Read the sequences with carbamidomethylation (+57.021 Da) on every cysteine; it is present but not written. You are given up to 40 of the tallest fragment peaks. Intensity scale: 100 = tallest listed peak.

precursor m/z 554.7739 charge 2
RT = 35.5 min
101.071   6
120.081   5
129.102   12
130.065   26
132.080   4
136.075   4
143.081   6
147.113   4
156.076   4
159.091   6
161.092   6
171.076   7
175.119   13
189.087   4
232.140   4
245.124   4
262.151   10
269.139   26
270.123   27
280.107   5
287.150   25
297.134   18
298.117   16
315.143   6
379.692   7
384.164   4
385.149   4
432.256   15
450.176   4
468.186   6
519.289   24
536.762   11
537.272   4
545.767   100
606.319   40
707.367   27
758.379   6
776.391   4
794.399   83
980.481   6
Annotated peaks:
175.119: y1 +R
262.151: y2 +S
432.256: y4 +GI
519.289: y5 +S
606.319: y6 +S
707.367: y7 +T
794.399: y8 +S
980.481: y9 +W
315.143: b2 +QW
245.124: y2-NH3
776.391: y8-H2O
297.134: b2-H2O
298.117: b2-NH3
384.164: b3-H2O
385.149: b3-NH3
101.071: a1
287.150: a2
545.767: parent-H2O++
161.092: ST-CO internal
171.076: ST-H2O internal
189.087: ST internal
159.091: imm. W
Assignment: QWSTSSGISR - 99%
Modifications: none | Formula: C46H73N15O17 | Precursor error: +2.1 ppm | Intensity explained: 72% | Bond coverage: 8 of 9 | Neutral mass: 1107.533 Da | Order not shown by the fragments: G7-I8

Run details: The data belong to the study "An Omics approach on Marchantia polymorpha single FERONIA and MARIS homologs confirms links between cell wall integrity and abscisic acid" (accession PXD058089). Sample from Marchantia polymorpha. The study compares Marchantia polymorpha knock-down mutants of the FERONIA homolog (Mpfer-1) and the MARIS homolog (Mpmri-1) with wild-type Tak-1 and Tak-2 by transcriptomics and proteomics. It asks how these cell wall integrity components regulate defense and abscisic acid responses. Experimental condition: run type: fraction series; material: thallus with rhizoids; pooled conditions: Tak-1, Tak-2, Mpfer-1, Mpmri-1; extract: strong cation exchange fractionation; fraction: SCX fraction 7. The sample was digested using trypsin. Acquisition details: instrument Q Exactive Plus, fragmentation HCD.